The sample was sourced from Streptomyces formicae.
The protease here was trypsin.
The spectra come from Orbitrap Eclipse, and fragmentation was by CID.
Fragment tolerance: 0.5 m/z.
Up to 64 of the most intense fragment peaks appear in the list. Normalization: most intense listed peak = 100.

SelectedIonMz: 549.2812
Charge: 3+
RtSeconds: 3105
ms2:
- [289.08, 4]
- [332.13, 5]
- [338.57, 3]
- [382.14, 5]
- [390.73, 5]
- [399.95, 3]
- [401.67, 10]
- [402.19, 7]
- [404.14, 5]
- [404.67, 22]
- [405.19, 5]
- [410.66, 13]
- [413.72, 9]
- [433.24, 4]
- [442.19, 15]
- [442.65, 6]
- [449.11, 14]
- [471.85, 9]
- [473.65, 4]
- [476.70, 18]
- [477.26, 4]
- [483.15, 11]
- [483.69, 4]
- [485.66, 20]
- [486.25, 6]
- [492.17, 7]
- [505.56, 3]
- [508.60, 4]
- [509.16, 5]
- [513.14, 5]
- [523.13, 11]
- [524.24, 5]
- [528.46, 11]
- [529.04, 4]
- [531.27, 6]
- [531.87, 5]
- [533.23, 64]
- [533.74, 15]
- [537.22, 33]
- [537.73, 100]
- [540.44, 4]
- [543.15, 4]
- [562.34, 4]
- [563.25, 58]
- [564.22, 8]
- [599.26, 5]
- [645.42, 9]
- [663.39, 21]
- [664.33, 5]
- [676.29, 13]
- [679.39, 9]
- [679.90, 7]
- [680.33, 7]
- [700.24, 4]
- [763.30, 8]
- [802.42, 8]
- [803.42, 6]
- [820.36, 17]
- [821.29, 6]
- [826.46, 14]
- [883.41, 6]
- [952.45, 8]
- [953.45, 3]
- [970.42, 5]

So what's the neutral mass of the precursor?
1644.822 Da [(m/z − 1.00728) × 3].

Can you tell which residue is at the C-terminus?
Arginine, written R.

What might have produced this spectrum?
(+304.21)-VTGTYGSLNC(+57.02)NR [confident, 99%]

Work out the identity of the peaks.
y2 at 289.08, y3 at 449.11, y4 at 563.25, y5 at 676.29, y6 at 763.30, y6++ at 382.14, y7 at 820.36, y7++ at 410.66, y8++ at 492.17, b3 at 562.34, b4 at 663.39, b5 at 826.46, b5++ at 413.72, b6 at 883.41, b6++ at 442.19, b7 at 970.42, b7++ at 485.66, b10++ at 679.39, y7-H2O++ at 401.67, b4-H2O at 645.42, b7-H2O at 952.45, b7-H2O++ at 476.70, b8-H2O++ at 533.23, y4 isotope at 564.22, b4 isotope at 664.33, y7 isotope at 821.29, b7-H2O isotope at 953.45

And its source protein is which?
Secreted protein (KY5_7565, A0A291QM91), residues 162 to 173.

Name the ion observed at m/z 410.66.
That peak, m/z 410.66, is y7++: the last 7 residues (GSLNCNR), charge 2+.

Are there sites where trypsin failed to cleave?
No missed sites.

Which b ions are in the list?
b3, b4, b5, b6, b7 and b10.